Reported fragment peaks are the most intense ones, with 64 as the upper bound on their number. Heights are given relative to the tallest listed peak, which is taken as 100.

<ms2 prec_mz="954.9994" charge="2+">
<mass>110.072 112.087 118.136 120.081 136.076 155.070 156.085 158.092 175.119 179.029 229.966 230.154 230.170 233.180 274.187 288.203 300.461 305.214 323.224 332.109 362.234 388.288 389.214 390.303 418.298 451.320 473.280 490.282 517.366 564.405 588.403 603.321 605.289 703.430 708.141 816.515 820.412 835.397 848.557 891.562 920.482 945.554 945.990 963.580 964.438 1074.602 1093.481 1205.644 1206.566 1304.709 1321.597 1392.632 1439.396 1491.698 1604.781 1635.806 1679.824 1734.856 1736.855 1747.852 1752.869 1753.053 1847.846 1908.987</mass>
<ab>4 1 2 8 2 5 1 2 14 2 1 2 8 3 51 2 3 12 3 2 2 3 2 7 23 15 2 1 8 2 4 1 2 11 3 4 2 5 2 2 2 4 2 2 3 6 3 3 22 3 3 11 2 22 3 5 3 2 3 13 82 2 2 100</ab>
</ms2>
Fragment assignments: 175.119: y1, 274.187: y2, 389.214: y3, 605.289: y5, 835.397: y7, 964.438: y8, 1093.481: y9, 1206.566: y10, 1321.597: y11, 1392.632: y12, 1491.698: y13, 418.298: b1, 517.366: b2, 588.403: b3, 703.430: b4, 816.515: b5, 945.554: b6, 1074.602: b7, 1205.644: b8, 1304.709: b9, 1635.806: b12, 158.092: y1-NH3, 390.303: a1, 945.990: precursor-H2O++, 1908.987: precursor, 332.109: int SED, 112.087: immonium R-NH3, 305.214: whole tag
Hits:
1. (+304.21)-IVADLEEMVSEDVR	0.99
PTMs: a TMTpro tag on the N-terminus
Molecular formula: C75[13C]7H138N18[15N]2O29S
Monoisotopic mass: 1907.9835 Da
Intensity explained: 63%
Source protein: Vigilin (LOC103066474, A0A9F2R3M7)
Protein positions: 1106-1119
Protein's organism: Python bivittatus
Neutral mass: 1907.984 Da
Order not shown by the fragments: S10-E11

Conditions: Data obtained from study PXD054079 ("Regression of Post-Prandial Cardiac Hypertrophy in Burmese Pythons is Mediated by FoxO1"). The material is from Python bivittatus. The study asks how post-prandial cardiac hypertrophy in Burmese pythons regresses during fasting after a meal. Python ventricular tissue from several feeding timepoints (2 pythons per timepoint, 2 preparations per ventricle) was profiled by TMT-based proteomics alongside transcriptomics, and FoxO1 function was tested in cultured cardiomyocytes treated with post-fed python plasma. Conditions of this sample: material: heart ventricle tissue; mixed: pooled feeding timepoints (TMT multiplex). Proteolysis was carried out with trypsin. The measurements were made on Q Exactive HF-X. Where isotope peaks gave a fragment's charge, it was converted to its singly charged m/z.